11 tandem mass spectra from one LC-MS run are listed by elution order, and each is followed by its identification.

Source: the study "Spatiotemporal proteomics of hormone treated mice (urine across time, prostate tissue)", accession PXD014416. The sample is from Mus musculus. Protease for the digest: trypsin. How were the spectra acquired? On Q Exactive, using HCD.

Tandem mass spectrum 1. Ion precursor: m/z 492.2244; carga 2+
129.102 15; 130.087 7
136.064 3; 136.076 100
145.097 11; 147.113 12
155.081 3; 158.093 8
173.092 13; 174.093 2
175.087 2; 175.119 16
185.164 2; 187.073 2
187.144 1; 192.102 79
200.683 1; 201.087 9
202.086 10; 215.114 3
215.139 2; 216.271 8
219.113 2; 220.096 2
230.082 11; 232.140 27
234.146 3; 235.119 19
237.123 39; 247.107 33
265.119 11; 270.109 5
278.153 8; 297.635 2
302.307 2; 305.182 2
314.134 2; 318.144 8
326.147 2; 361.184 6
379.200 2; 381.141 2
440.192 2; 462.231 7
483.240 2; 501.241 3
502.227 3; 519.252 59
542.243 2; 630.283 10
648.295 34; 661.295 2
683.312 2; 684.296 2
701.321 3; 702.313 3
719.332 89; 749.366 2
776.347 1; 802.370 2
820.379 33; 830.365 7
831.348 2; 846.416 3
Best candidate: YTAEGTEGR (confidence 0.99)
Precursor error: -1.4 ppm
Share of listed intensity explained: 69%
Protein's organism: Mus musculus
Peak labels:
- 136.076: imm Y
- 145.097: internal TA-CO
- 155.081: internal TA-H2O
- 158.093: y1-NH3
- 173.092: internal TA
- 174.093: internal TA iso1
- 175.119: y1
- 187.073: internal EG
- 201.087: internal AE
- 215.114: y2-NH3
- 232.140: y2
- 237.123: a2
- 247.107: b2-H2O
- 265.119: b2
- 318.144: b3-H2O
- 361.184: y3
- 462.231: y4
- 501.241: y5-H2O
- 502.227: y5-NH3
- 519.252: y5
- 630.283: y6-H2O
- 648.295: y6
- 701.321: y7-H2O
- 719.332: y7
- 802.370: y8-H2O
- 820.379: y8

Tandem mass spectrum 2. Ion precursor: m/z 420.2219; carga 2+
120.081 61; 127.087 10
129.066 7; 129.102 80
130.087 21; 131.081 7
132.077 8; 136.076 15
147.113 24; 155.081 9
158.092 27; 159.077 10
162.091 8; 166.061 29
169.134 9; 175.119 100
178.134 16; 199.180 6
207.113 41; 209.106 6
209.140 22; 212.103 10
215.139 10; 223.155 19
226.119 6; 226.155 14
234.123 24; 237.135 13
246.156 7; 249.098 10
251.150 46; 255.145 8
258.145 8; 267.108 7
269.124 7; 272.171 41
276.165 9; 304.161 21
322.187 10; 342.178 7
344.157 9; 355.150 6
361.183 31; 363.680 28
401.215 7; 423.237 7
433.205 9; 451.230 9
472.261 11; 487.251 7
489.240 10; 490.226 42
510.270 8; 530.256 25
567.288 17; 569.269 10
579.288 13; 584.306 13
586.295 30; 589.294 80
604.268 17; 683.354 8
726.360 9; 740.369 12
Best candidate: LHVEGER (confidence 0.99)
Precursor error: -0.6 ppm
Share of listed intensity explained: 34%
Protein's organism: Mus musculus
Peak labels:
- 158.092: y1-NH3
- 175.119: y1
- 223.155: a2
- 251.150: b2
- 304.161: y2
- 344.157: y3-NH3
- 361.183: y3
- 363.680: y6++
- 490.226: y4
- 589.294: y5
- 726.360: y6

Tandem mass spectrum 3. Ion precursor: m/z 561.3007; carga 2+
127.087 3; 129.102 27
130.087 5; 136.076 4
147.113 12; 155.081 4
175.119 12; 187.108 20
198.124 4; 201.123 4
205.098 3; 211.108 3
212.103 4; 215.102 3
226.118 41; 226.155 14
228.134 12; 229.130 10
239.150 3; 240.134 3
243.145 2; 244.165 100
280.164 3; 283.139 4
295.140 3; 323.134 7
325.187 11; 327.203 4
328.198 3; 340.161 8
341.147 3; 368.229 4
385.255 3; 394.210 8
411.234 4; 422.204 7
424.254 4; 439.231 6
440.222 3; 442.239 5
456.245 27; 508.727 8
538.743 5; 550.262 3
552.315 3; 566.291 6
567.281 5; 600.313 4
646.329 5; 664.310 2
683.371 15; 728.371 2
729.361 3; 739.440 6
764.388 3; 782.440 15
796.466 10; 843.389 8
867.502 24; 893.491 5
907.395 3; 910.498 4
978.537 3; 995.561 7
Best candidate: GGPQVVQPDPK (confidence 0.99)
Precursor error: -0.7 ppm
Share of listed intensity explained: 53%
Protein's organism: Mus musculus
Peak labels:
- 129.102: y1-H2O
- 130.087: y1-NH3
- 147.113: y1
- 212.103: b3
- 226.155: y2-H2O
- 244.165: y2
- 283.139: internal GPQ
- 323.134: b4-NH3
- 325.187: internal PQV
- 327.203: internal QVV
- 340.161: b4
- 341.147: internal QPD
- 411.234: a5
- 422.204: b5-NH3
- 424.254: internal PQVV
- 439.231: b5
- 456.245: y4
- 552.315: internal PQVVQ
- 566.291: y5-H2O
- 567.281: y5-NH3
- 683.371: y6
- 782.440: y7
- 910.498: y8

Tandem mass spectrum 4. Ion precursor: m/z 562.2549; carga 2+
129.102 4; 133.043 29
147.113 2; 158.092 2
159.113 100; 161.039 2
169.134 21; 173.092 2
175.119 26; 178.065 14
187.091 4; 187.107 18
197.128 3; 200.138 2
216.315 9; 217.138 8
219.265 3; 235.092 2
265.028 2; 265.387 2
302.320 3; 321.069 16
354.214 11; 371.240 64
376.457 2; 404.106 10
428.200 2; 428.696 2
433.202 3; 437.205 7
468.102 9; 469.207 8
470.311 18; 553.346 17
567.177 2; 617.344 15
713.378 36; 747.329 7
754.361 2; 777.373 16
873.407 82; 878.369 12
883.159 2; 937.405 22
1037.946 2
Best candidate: SVC[+57.0215]C[+57.0215]M[+15.9949]VPVR (confidence 0.99)
Precursor error: -2.8 ppm
Share of listed intensity explained: 84%
Protein's organism: Mus musculus
Peak labels:
- 133.043: imm C(cam)
- 158.092: y1-NH3
- 159.113: a2
- 169.134: internal VP-CO
- 175.119: y1
- 187.107: b2
- 197.128: internal VP
- 321.069: internal C[+57.0215]C[+57.0215]
- 354.214: y3-NH3
- 371.240: y3
- 437.205: y7-CH4SO++
- 468.102: internal C[+57.0215]C[+57.0215]M[+15.9949]
- 469.207: y7++
- 470.311: y4
- 553.346: y5-CH4SO
- 567.177: internal VC[+57.0215]C[+57.0215]M[+15.9949]
- 617.344: y5
- 713.378: y6-CH4SO
- 777.373: y6
- 873.407: y7-CH4SO
- 937.405: y7

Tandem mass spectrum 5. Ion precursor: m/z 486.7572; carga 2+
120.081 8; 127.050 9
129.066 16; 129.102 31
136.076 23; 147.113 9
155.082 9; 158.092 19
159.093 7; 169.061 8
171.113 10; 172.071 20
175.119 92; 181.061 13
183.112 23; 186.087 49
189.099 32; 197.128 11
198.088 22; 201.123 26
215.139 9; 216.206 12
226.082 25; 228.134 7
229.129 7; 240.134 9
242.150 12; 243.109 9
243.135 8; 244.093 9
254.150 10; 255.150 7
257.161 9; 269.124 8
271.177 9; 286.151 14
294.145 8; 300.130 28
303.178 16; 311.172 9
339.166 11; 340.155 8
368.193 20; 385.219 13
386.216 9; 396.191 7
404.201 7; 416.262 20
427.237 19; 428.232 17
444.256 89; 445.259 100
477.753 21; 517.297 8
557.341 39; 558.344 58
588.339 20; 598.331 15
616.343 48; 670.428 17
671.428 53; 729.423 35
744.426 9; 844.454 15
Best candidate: QDLEALQR (confidence 0.99)
Precursor error: -3.9 ppm
Share of listed intensity explained: 26%
Protein's organism: Mus musculus
Peak labels:
- 158.092: y1-NH3
- 175.119: y1
- 226.082: b2-H2O
- 244.093: b2
- 286.151: y2-NH3
- 303.178: y2
- 339.166: b3-H2O
- 340.155: b3-NH3
- 416.262: y3
- 477.753: precursor-H2O++
- 598.331: y5-H2O
- 616.343: y5
- 729.423: y6
- 844.454: y7

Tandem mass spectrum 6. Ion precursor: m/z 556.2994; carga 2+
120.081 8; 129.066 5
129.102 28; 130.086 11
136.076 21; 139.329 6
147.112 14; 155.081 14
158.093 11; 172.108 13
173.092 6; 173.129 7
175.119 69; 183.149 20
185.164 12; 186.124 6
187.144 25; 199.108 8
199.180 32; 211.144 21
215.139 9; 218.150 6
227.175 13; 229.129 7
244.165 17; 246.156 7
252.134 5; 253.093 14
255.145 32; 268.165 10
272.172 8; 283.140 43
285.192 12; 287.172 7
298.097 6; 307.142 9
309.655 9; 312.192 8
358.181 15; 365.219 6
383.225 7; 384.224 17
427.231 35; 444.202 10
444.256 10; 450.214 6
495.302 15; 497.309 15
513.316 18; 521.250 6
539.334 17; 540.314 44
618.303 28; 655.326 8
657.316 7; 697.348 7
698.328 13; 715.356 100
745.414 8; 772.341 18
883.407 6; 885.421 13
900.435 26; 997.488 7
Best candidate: ILLDNVHC[+57.0215]K (confidence 0.90)
Precursor error: -1.2 ppm
Share of listed intensity explained: 15%
Protein's organism: Mus musculus
Peak labels:
- 129.102: y1-H2O
- 130.086: y1-NH3
- 147.112: y1
- 199.180: a2
- 227.175: b2
- 307.142: y2
- 444.202: y3
- 657.316: y5
- 772.341: y6
- 885.421: y7

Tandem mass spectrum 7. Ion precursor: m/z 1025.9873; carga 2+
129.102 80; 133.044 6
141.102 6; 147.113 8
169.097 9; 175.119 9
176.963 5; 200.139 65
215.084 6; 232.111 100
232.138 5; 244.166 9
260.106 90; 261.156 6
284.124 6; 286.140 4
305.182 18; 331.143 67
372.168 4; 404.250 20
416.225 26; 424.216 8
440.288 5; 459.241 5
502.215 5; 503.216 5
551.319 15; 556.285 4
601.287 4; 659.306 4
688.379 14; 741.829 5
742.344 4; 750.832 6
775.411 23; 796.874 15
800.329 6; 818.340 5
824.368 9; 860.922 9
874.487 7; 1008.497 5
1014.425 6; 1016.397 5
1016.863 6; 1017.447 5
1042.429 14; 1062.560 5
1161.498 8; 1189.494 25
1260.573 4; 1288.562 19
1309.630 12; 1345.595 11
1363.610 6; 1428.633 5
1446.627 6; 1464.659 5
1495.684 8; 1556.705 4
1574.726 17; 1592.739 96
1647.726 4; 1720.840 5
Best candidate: C[+57.0215]VAKPGESC[+57.0215]STVSHFVGTK (confidence 0.99)
Precursor error: -0.6 ppm
Share of listed intensity explained: 74%
Protein's organism: Mus musculus
Peak labels:
- 129.102: y1-H2O
- 133.044: a1
- 147.113: y1
- 200.139: internal AK
- 232.111: a2
- 260.106: b2
- 284.124: internal PGE
- 305.182: y3
- 331.143: b3
- 372.168: internal SHF
- 404.250: y4
- 459.241: b4
- 551.319: y5
- 688.379: y6
- 741.829: b14-H2O++
- 750.832: b14++
- 775.411: y7
- 796.874: y15++
- 824.368: b15++
- 860.922: y16++
- 874.487: y8
- 1062.560: y10
- 1309.630: y12
- 1345.595: b13-H2O
- 1363.610: b13
- 1495.684: y14
- 1574.726: y15-H2O
- 1592.739: y15
- 1647.726: b15
- 1720.840: y16

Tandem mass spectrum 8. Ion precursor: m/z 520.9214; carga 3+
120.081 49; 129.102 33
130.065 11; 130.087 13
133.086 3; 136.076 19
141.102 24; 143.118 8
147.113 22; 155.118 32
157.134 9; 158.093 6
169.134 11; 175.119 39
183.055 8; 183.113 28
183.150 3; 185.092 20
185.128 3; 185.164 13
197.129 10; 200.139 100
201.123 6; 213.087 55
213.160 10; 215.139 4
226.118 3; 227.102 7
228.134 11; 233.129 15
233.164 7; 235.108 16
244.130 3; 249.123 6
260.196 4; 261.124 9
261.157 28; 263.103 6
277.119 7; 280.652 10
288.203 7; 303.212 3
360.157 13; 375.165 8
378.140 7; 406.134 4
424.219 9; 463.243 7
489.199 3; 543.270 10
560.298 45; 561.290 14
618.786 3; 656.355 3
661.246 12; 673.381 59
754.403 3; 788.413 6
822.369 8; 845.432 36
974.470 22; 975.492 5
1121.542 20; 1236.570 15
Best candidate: NIPDFEGDLPC[+57.0215]KR (confidence 0.99)
Precursor error: +1.4 ppm
Share of listed intensity explained: 59%
Protein's organism: Mus musculus
Peak labels:
- 120.081: imm F
- 158.093: y1-NH3
- 175.119: y1
- 185.092: internal PD-CO
- 200.139: a2
- 213.087: internal PD
- 228.134: b2
- 235.108: internal DF-CO
- 249.123: internal FE-CO
- 263.103: internal DF
- 277.119: internal FE
- 280.652: y4++
- 303.212: y2
- 360.157: internal PDF
- 463.243: y3
- 489.199: internal PDFE
- 543.270: y4-NH3
- 560.298: y4
- 618.786: y10++
- 656.355: y5-NH3
- 661.246: internal PDFEGD
- 673.381: y5
- 788.413: y6
- 845.432: y7
- 974.470: y8
- 1121.542: y9
- 1236.570: y10

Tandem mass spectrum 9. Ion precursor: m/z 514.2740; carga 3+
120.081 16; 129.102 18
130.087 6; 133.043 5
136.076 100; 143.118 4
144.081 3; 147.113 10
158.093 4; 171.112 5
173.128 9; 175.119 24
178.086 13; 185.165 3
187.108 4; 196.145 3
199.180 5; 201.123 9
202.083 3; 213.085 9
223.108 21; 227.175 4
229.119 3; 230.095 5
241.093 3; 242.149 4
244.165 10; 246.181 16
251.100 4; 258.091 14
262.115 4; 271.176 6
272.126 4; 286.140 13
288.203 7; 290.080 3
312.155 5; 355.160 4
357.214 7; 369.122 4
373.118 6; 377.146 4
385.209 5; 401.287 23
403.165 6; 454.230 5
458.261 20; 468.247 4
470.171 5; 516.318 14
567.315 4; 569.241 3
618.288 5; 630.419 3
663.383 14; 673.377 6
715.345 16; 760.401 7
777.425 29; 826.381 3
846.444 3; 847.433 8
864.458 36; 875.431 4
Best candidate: LGDVISIQPC[+57.0215]PDVK (confidence 0.99)
Precursor error: +2.3 ppm
Share of listed intensity explained: 22%
Protein's organism: Mus musculus
Peak labels:
- 129.102: y1-H2O
- 130.087: y1-NH3
- 133.043: imm C(cam)
- 143.118: a2
- 147.113: y1
- 171.112: b2
- 246.181: y2
- 286.140: b3
- 357.214: a4
- 385.209: b4
- 458.261: y4
- 567.315: b6-H2O
- 618.288: y5
- 715.345: y6
- 826.381: y7-NH3
Looks chimeric with: YSNFDILR [z=2] - y1 175.119, y2 288.203, y3 401.287, y4 516.318, y5 663.383, y6 777.425, y7 864.458

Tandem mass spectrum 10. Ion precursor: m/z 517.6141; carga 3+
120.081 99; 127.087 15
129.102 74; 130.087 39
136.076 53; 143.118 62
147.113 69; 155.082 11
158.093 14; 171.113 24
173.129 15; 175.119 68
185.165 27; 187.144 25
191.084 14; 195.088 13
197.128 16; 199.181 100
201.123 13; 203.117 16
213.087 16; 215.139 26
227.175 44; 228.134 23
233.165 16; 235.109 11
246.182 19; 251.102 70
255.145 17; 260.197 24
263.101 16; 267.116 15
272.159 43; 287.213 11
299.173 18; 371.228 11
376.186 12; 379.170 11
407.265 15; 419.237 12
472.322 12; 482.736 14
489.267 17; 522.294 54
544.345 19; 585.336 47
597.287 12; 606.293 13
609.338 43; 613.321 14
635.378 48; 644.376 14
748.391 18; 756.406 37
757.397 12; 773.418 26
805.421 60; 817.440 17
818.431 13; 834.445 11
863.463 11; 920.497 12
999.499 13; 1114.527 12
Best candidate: LLLPDGHGYPEALR (confidence 0.99)
Precursor error: -3.1 ppm
Share of listed intensity explained: 25%
Protein's organism: Mus musculus
Peak labels:
- 136.076: imm Y
- 158.093: y1-NH3
- 175.119: y1
- 199.181: a2
- 227.175: b2
- 585.336: y5
- 597.287: y11-H2O++
- 606.293: y11++
- 805.421: y7
- 999.499: y9
- 1114.527: y10

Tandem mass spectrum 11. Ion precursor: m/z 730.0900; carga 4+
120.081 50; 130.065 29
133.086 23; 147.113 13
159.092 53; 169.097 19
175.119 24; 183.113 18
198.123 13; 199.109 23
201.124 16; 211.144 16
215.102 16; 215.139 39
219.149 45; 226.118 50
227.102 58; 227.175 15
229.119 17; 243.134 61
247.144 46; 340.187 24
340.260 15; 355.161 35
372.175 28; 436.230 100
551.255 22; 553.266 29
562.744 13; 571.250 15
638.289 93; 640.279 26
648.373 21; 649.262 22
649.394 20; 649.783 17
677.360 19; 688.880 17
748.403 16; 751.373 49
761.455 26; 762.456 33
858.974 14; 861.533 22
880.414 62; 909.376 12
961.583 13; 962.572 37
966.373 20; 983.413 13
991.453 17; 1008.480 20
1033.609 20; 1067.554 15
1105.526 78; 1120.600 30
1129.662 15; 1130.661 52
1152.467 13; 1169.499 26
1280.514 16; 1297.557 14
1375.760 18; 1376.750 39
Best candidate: QDLPHGYDGWQVLDSTPQEISDGGFR (confidence 0.90)
Precursor error: -0.2 ppm
Share of listed intensity explained: 40%
Protein's organism: Mus musculus
Peak labels:
- 120.081: imm F
- 159.092: imm W
- 175.119: y1
- 355.161: internal PQE
- 436.230: y4
- 551.255: y5
- 553.266: y10++
- 638.289: y6
- 640.279: b11-H2O++
- 751.373: y7
- 880.414: y8
- 909.376: b8-NH3
- 983.413: b9
- 991.453: y9-NH3
- 1008.480: y9
- 1105.526: y10
- 1152.467: b10-NH3
- 1169.499: b10
- 1297.557: b11